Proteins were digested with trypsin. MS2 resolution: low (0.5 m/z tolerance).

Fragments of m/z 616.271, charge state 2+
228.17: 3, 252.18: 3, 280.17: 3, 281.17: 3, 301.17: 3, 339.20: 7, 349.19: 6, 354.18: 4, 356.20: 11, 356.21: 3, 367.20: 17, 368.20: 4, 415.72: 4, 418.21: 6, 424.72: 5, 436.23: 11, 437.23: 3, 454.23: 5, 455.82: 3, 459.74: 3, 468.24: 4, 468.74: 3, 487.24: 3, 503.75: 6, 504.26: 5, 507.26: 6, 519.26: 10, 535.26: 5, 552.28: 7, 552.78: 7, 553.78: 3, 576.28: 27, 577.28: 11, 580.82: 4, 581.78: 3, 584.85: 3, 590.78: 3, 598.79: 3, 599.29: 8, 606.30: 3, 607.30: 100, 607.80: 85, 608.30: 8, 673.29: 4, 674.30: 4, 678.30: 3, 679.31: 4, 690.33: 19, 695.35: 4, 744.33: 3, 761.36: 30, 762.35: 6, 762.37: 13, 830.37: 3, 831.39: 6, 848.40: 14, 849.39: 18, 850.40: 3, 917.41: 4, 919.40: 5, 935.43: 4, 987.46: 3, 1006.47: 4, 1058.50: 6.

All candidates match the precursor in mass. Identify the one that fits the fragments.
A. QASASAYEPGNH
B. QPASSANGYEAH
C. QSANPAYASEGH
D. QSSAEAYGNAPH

Candidate B: QPASSANGYEAH.

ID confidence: 0.99
Fragment matches:
356.20,y(3)+
519.26,y(4)+
576.28,y(5)+
690.33,y(6)+
761.36,y(7)+
848.40,y(8)+
424.72,y(8)++
935.43,y(9)+
468.24,y(9)++
1006.47,y(10)+
552.28,y(11)++
673.29,y(6)-NH3+
744.33,y(7)-NH3+
830.37,y(8)-H2O+
831.39,y(8)-NH3+
917.41,y(9)-H2O+
280.17,b(3)-NH3+
367.20,b(4)-NH3+
454.23,b(5)-NH3+
695.35,b(8)-H2O+
987.46,b(10)-H2O+
1058.50,b(11)-H2O+
607.30,parent-H2O++
368.20,b(4)-NH3+ isotope
577.28,y(5)+ isotope
762.35,y(7)+ isotope